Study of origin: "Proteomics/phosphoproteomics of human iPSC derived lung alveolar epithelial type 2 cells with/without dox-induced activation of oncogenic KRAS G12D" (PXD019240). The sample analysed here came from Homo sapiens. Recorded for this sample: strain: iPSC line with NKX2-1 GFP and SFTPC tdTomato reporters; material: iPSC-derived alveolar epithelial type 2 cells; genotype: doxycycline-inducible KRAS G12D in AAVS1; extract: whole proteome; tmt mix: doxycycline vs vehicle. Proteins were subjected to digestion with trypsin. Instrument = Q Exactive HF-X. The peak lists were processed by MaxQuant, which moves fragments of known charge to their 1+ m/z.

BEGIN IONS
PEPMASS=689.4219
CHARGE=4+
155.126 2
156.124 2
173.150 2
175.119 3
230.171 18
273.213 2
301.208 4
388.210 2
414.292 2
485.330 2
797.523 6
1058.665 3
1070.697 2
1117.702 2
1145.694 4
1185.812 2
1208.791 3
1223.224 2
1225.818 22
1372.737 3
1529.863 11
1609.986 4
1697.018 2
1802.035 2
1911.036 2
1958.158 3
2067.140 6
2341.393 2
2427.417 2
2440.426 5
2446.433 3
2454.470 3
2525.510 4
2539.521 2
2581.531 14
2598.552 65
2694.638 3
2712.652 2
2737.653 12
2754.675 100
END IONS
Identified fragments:
175.119: y1
230.171: tag ion
273.213: a1
301.208: b1
414.292: b2
485.330: b3
797.523: y5
1058.665: b6
1117.702: a7
1145.694: b7
1208.791: y7-NH3
1225.818: y7
1529.863: b11
1609.986: y11
1697.018: y12
1958.158: b13
2341.393: y16
2454.470: y17
2754.675: parent
Best match: [+229.1629]-ALASEK[+229.1629]SPTADAK[+229.1629]PAPK[+229.1629]R
Match confidence: 90%
Formula: C111[13C]16H216N28[15N]4O34
Backbone bonds with an ion: 8 of 17
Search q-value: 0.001
Measured neutral mass: 2753.658 Da
Order not fixed by the main ion series: S4-K6, P8-D11, A12-K13, P14-K17